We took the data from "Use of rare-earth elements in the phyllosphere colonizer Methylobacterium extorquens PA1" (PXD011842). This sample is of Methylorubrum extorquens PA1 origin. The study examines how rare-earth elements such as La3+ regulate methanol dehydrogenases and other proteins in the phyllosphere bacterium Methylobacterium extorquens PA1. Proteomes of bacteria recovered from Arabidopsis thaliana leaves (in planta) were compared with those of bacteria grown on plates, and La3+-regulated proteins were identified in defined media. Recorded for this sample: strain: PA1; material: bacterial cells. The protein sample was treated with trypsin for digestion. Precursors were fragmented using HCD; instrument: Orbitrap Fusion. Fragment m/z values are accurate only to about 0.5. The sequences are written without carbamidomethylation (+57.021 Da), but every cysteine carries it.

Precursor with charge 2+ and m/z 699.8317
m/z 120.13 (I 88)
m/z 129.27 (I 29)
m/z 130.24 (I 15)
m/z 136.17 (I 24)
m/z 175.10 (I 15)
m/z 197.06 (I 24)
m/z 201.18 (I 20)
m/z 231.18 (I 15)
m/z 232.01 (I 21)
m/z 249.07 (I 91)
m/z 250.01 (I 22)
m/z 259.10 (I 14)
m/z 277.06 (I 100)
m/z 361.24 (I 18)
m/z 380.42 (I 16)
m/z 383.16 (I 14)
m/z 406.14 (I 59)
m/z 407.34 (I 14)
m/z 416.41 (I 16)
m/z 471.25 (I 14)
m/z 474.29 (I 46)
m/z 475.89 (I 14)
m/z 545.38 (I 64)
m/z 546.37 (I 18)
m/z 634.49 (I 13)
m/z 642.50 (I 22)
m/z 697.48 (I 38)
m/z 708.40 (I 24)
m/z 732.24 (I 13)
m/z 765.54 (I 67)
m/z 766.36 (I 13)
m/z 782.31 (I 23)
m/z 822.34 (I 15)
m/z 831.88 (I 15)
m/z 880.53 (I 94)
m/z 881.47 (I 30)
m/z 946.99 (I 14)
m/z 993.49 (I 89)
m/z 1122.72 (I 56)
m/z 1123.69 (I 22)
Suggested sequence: FEELDGYALEGR
Certainty: 0.99
PTMs: none
Calculated monoisotopic mass: 1397.6463 Da
Share of listed intensity explained: 66%
Backbone bonds with an ion: 9 of 11
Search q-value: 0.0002
Order taken from the database: F1-E2, E10-G11
Fragment matches:
| m/z | ion |
|---|---|
| 136.17 | immonium Y |
| 175.10 | y1 |
| 249.07 | a2 |
| 259.10 | b2-H2O |
| 277.06 | b2 |
| 361.24 | y3 |
| 383.16 | y7²⁺ |
| 406.14 | b3 |
| 474.29 | y4 |
| 545.38 | y5 |
| 546.37 | y5 iso1 |
| 634.49 | b5 |
| 708.40 | y6 |
| 765.54 | y7 |
| 766.36 | y7 iso1 |
| 880.53 | y8 |
| 881.47 | y8 iso1 |
| 993.49 | y9 |
| 1122.72 | y10 |
| 1123.69 | y10 iso1 |